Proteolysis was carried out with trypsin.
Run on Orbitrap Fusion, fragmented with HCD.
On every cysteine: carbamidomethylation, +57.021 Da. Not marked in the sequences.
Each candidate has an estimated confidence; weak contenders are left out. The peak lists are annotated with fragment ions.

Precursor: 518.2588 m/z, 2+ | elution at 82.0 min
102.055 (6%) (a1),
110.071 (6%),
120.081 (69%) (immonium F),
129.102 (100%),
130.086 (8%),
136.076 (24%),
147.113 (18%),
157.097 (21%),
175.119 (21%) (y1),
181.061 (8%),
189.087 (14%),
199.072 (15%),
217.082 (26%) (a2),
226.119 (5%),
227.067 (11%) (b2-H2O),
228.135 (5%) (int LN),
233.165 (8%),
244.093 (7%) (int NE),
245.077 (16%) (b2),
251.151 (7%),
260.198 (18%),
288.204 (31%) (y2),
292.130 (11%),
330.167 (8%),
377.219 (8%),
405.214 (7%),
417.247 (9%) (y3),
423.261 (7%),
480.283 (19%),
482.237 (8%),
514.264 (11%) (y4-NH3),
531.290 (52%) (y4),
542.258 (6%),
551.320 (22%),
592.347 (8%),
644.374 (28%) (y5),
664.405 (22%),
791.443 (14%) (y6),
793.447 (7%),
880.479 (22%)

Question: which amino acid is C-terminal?
Arginine, written R.

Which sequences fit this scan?
EDFLNEIR (high)

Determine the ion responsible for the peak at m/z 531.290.
That peak, m/z 531.290, is y4: the last 4 residues (NEIR), charge 1+.

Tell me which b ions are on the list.
b2.

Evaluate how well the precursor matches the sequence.
Calculation gives m/z 518.2589, hence an error of -0.2 ppm.